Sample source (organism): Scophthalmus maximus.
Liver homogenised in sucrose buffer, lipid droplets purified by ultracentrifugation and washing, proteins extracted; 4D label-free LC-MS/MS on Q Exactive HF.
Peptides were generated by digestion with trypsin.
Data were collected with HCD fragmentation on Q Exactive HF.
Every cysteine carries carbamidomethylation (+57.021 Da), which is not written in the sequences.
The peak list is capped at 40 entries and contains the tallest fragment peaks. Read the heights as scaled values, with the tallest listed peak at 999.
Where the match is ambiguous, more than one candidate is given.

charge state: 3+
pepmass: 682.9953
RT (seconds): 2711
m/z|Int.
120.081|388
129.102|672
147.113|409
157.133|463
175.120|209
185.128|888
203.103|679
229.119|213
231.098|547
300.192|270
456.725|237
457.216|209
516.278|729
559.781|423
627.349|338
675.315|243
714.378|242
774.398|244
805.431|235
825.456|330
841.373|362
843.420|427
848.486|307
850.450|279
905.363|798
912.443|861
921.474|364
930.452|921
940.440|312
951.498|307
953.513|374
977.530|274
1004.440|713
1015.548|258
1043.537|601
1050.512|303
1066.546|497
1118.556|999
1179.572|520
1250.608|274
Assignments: 147.11 y1 +K | 457.22 y3 +YM[+15.9949] | 675.32 y5 +FA | 905.36 y7 +N[+0.9840]D | 1004.44 y8 +V | 627.35 b5 | 714.38 b6 +S | 843.42 b7 +E | 930.45 b8 +S | 1043.54 b9 +I | 129.10 y1-H2O | 841.37 y7-CH4SO | 940.44 y8-CH4SO | 912.44 b8-H2O | 456.73 b8-H2O++ | 1015.55 a9 | 300.19 SIV internal | 120.08 Imm-F
ID: RLEDLSESIVN[+0.9840]DFAYM[+15.9949]K
Confidence: probable
Molecular formula: C89H139N21O32S
Calculated mass: 2045.9616 Da
Precursor mass error: +1.2 ppm
Backbone bonds with an ion: 9 of 16
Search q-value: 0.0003
Order not shown by the fragments: R1-L5, N11-D12, F13-A14, Y15-M16